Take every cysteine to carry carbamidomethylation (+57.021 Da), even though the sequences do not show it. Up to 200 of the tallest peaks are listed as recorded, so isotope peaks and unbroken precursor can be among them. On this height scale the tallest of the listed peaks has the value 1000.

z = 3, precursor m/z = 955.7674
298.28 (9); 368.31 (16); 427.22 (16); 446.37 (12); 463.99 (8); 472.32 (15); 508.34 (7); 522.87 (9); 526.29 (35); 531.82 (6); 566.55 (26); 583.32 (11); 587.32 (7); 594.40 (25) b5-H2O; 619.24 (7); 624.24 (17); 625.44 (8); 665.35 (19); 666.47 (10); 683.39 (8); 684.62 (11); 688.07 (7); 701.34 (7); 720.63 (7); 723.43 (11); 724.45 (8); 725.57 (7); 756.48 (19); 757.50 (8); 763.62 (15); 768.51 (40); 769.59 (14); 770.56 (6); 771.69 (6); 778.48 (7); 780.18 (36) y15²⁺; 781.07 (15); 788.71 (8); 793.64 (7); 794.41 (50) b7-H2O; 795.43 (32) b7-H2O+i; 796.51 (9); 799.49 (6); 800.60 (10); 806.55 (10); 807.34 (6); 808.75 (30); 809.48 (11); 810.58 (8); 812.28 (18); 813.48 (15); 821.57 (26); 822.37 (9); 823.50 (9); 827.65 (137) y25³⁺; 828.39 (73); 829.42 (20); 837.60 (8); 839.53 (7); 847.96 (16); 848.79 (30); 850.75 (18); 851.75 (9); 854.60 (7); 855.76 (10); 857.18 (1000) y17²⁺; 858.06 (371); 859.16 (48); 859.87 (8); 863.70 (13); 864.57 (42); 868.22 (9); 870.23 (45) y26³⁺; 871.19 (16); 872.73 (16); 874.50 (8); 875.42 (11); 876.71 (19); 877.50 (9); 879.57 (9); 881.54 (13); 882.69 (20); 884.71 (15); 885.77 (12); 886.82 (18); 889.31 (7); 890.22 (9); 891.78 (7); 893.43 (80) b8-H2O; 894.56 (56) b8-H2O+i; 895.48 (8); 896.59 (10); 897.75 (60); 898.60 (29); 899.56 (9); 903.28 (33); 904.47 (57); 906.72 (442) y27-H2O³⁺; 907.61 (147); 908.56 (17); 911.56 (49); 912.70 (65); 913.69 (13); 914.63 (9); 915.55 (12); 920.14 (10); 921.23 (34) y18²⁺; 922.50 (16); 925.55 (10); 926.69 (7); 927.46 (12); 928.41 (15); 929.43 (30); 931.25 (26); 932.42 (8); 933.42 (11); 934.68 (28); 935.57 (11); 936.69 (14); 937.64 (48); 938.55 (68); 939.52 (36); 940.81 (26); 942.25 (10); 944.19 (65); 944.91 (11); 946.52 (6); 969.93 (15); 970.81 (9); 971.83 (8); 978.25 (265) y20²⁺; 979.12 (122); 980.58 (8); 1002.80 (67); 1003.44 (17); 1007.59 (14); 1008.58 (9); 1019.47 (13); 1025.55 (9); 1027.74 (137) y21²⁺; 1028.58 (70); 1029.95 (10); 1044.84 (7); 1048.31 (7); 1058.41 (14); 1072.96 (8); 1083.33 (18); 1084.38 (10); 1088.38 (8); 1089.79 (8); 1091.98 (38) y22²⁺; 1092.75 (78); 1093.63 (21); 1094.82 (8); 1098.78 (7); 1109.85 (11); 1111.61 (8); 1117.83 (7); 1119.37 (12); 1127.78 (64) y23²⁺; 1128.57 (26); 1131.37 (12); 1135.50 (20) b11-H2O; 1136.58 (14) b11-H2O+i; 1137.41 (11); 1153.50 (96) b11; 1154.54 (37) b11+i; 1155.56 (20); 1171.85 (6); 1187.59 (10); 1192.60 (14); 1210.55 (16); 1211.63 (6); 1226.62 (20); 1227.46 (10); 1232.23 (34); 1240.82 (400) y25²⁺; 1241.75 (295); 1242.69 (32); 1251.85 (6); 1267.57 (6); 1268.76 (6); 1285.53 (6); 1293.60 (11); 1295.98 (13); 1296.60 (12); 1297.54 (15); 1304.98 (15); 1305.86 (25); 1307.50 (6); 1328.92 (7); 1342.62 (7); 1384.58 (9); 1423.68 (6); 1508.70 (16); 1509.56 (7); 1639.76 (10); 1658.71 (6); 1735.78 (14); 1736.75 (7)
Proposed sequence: EQQPEAEVGGQPGPSQDSTSHASDTVAR, 0.99
Modifications: none
Monoisotopic mass: 2864.2809 Da
Precursor mass error: -0.2 ppm
Observed mass: 2864.280 Da
Order not fixed by the main ion series: E1-Q2, P4-E5, P12-G13, P14-R28

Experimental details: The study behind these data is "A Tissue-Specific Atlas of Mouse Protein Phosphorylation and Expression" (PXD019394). The sample is from Mus musculus. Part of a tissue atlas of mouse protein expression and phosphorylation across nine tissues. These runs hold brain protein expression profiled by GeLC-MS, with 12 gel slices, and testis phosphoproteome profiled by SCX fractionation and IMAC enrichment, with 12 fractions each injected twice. Sample details: run type: fraction series; material: brain; extract: whole proteome, in-gel tryptic digest; fraction: 3. Proteins were proteolysed with trypsin. Run on LTQ Orbitrap, fragmented with CID. Fragments were measured at unit resolution, so match them within 0.5 m/z.